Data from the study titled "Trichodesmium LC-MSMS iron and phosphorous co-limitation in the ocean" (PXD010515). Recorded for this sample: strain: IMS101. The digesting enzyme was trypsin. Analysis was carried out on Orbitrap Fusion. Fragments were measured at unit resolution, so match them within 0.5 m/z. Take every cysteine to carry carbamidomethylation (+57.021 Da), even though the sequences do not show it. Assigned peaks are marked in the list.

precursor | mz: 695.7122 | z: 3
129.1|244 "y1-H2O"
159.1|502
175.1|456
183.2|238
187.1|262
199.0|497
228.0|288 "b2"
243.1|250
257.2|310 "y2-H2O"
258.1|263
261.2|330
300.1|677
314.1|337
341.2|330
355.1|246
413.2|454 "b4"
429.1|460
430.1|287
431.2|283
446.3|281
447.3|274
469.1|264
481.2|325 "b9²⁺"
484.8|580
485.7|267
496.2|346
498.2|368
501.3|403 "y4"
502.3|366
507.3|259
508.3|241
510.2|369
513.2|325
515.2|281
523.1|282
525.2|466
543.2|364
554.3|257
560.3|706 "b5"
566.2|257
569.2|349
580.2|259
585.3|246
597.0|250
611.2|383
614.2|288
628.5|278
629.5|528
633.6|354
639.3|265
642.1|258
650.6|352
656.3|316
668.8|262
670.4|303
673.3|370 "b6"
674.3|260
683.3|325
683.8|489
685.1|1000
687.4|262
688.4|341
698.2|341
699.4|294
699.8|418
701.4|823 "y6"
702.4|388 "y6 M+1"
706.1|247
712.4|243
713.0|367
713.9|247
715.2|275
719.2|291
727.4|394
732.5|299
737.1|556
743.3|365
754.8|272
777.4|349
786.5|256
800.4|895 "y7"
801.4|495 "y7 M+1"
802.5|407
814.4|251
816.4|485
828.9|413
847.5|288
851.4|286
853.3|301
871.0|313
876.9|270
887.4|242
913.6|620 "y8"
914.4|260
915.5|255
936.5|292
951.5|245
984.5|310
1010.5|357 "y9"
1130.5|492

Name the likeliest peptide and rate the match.
INANFLADTDPLVAEIIQK
ID confidence: secure, 99%
Other contenders: n/a

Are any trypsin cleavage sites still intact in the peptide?
It has none.